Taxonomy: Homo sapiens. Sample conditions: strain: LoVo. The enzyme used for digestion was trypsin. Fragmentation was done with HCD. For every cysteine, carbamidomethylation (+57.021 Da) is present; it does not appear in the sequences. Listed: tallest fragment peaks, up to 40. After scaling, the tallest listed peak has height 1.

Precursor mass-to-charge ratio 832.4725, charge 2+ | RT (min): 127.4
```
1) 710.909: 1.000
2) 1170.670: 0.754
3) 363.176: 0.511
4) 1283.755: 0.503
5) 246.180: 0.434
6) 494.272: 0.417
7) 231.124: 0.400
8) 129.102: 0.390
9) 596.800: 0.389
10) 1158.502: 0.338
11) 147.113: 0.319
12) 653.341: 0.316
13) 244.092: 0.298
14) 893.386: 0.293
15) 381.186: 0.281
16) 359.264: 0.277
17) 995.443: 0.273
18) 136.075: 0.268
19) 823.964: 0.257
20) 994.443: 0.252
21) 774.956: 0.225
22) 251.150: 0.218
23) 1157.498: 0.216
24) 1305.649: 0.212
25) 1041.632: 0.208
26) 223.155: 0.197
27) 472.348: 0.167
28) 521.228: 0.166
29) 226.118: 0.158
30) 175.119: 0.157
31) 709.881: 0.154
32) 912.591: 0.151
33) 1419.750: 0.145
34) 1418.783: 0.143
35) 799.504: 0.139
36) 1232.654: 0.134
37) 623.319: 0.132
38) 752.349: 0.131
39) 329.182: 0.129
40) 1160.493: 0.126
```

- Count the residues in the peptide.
  Its length is 14 residues.

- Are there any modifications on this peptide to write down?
  Negative.

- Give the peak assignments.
  129.10 [y1-H2O], 147.11 [y1], 223.16 [HI-CO internal], 226.12 [b2-H2O], 246.18 [y2], 251.15 [HI internal], 359.26 [y3], 363.18 [b3-H2O], 381.19 [b3], 472.35 [y4], 494.27 [b4], 596.80 [b10(2+)], 623.32 [b5], 653.34 [b11(2+)], 709.88 [b12(2+)], 710.91 [y12(2+)], 752.35 [b6], 774.96 [y13(2+)], 799.50 [y7], 823.96 [precursor-NH3(2+)], 912.59 [y8], 1041.63 [y9], 1170.67 [y10], 1283.76 [y11]

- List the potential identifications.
  DKHIEELQQALIVK (99%)

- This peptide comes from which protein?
  Structural maintenance of chromosomes protein 5 (SMC5, Q8IY18), residues 349 to 362.

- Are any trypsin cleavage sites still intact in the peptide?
  The count is 1, after K2.

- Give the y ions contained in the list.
  y1, y2, y3, y4, y7, y8, y9, y10, y11, y12 and y13.

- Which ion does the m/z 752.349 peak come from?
  For m/z 752.349, the assignment is b6: the first 6 residues (DKHIEE), charge 1+.